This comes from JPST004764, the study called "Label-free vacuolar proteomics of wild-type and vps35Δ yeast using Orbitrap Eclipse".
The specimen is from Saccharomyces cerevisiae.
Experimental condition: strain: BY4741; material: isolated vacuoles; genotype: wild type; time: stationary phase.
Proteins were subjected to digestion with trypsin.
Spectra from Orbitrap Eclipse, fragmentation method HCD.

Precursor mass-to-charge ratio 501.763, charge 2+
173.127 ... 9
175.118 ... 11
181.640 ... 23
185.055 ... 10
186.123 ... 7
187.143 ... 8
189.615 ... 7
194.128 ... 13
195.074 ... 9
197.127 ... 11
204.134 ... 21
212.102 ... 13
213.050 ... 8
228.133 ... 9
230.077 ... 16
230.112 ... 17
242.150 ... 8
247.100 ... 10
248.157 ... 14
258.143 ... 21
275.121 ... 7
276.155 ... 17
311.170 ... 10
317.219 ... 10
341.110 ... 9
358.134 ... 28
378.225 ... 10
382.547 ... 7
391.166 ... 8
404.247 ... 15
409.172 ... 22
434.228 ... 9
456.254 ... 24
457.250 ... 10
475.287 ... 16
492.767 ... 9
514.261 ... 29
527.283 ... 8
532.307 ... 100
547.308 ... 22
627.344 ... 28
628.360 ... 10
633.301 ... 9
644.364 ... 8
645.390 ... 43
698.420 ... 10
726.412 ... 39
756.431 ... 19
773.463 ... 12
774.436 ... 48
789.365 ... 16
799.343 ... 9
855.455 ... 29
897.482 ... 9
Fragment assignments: 204.13 -> y2; 317.22 -> y3; 404.25 -> y4; 475.29 -> y5; 532.31 -> y6; 645.39 -> y7; 773.46 -> y8; 230.08 -> b2; 358.13 -> b3; 186.12 -> y2-H2O; 258.14 -> y6-NH3 2+; 628.36 -> y7-NH3; 756.43 -> y8-NH3; 378.23 -> y8-H2O 2+; 213.05 -> b2-NH3; 341.11 -> b3-NH3; 492.77 -> p-H2O 2+; 242.15 -> int(IGA)
ID: DNQIGASIGK 0.99
Modifications: none
Monoisotopic mass: 1001.5142 Da
Explained intensity: 40%
From protein: V-type proton ATPase subunit C (VMA5, P31412)
Protein positions: 72-81
Protein's organism: Saccharomyces cerevisiae
Cleavage: one end was not made by the enzyme
Order not fixed by the main ion series: D1-N2, G9-K10